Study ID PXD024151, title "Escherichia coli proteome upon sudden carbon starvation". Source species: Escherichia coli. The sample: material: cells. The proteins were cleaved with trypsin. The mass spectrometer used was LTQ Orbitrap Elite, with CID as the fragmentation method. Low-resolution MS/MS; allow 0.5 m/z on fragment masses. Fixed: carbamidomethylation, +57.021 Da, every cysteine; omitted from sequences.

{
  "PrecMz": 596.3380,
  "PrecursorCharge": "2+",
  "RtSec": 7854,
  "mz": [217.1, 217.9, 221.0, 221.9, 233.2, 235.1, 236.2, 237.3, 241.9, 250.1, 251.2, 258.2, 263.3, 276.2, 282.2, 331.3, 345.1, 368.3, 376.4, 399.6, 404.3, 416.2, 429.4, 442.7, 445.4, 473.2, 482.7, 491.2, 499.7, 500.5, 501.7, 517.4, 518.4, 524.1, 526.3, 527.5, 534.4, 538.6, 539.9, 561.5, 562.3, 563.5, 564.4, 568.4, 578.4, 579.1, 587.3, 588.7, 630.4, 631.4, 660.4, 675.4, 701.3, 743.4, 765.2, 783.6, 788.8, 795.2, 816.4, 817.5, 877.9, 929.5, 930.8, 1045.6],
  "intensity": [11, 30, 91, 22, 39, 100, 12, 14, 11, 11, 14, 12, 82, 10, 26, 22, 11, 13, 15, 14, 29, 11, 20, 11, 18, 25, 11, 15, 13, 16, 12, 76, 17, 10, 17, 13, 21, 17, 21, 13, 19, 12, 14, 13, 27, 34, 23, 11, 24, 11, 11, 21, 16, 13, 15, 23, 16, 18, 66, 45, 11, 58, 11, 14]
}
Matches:
#1 N[Deamidated]FIDAIIKEK, probability 98%
Formula: C55H90N12O17
Theoretical neutral mass: 1190.6547 Da
Mass error: +5.7 ppm
Explained intensity: 42%
Backbone bonds with an ion: 8 of 9
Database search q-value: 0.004
Observed mass: 1190.661 Da
Matched peaks: a2 = 235.1; y2-H2O = 258.2; b2 = 263.3; y2 = 276.2; y3 = 404.3; b4-H2O = 473.2; b4 = 491.2; y4 = 517.4; y4 isotope = 518.4; b5 = 562.3; parent-H2O++ = 587.3; y5 = 630.4; y5 isotope = 631.4; b6 = 675.4; y6 = 701.3; y7 = 816.4; y8 = 929.5; b9 = 1045.6